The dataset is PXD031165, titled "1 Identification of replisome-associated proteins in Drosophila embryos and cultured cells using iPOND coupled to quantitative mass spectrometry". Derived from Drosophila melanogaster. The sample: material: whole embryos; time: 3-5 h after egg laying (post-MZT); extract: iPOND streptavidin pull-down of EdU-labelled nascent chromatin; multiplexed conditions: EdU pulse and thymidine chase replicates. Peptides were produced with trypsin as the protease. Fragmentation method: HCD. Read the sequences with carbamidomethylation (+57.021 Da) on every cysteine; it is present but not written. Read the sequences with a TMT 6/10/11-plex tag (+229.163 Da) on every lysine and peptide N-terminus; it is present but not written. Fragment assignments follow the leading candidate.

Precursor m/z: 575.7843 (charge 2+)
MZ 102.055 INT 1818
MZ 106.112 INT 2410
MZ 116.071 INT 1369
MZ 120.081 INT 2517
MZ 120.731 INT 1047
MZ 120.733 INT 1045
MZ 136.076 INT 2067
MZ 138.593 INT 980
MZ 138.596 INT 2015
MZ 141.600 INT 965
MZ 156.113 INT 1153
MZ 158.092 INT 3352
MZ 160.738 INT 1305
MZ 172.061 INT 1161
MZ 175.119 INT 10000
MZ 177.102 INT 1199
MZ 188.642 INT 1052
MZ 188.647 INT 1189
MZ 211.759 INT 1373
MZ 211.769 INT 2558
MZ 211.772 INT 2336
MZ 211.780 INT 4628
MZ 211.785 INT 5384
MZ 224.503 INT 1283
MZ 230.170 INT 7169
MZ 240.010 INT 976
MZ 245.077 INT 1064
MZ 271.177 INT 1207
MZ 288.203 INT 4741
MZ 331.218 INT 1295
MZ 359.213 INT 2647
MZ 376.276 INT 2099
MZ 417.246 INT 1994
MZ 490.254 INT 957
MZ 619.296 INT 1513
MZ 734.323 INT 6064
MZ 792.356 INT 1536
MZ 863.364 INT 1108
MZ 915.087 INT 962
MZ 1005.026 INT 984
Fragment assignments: 102.055 [E immonium] | 158.092 [y1-NH3] | 175.119 [y1] | 230.170 [whole tag] | 245.077 [int(ED)] | 271.177 [y2-NH3] | 288.203 [y2] | 331.218 [a1] | 359.213 [b1] | 417.246 [y3] | 490.254 [b2] | 619.296 [b3] | 734.323 [b4] | 792.356 [y6] | 863.364 [b5]
Leading candidate: EMEDELR [confident]
Mods: only the fixed ones
Molecular formula: C44[13C]4H80N11[15N]O18S
Monoisotopic mass: 1149.5539 Da
Mass error: +0.1 ppm
Intensity explained: 51%
Measured neutral mass: 1149.554 Da
Order not shown by the fragments: none